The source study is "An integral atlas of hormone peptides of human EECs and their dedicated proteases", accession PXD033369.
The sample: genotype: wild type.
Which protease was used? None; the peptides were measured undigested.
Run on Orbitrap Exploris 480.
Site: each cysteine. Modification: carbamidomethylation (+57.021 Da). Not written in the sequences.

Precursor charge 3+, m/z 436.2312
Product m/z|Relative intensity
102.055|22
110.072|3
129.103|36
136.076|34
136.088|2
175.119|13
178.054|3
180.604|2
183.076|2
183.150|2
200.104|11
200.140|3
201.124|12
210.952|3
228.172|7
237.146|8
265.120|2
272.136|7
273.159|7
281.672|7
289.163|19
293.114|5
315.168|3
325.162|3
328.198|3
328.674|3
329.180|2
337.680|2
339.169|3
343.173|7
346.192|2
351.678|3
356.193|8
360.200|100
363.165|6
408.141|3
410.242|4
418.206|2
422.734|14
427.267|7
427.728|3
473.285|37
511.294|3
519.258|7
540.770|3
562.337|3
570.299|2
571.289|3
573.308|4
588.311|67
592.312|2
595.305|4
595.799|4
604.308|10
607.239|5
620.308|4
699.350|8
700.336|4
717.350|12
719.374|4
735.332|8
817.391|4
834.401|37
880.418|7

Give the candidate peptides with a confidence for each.
VKAQYEDIANR (prob. 0.99)

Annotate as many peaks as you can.
360.200: y3+ | 588.311: y5+ | 834.401: b7+ | 473.285: y4+ | 136.076: imm Y | 102.055: imm E | 289.163: y2+ | 175.119: y1+ | 717.350: y6+ | 200.104: internal AQ | 604.308: y10++ | 699.350: y6-H2O+ | 237.146: y4++ | 228.172: b2+ | 343.173: y3-NH3+ | 272.136: y2-NH3+ | 427.267: b4+ | 880.418: y7+ | 363.165: internal AQY | 293.114: internal YE | 410.242: b4-NH3+ | 573.308: b5-NH3+ | 719.374: b6+ | 595.305: y10-H2O++ | 595.799: y10-NH3++ | 408.141: internal YED | 200.140: internal KA | 351.678: b6-NH3++ | 571.289: y5-NH3+ | 328.198: internal KAQ | 265.120: internal YE-CO | 180.604: y3++ | 570.299: y5-H2O+

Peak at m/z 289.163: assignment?
It is y2+ at m/z 289.163: the last 2 residues (NR), charge 1+.

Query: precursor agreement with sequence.
By calculation the m/z is 436.2298, which means an error of +3.1 ppm.

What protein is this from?
Keratin, type II cytoskeletal 75 (KRT75, O95678), residues 323 to 333; the same sequence is also encoded elsewhere (other genes: 1).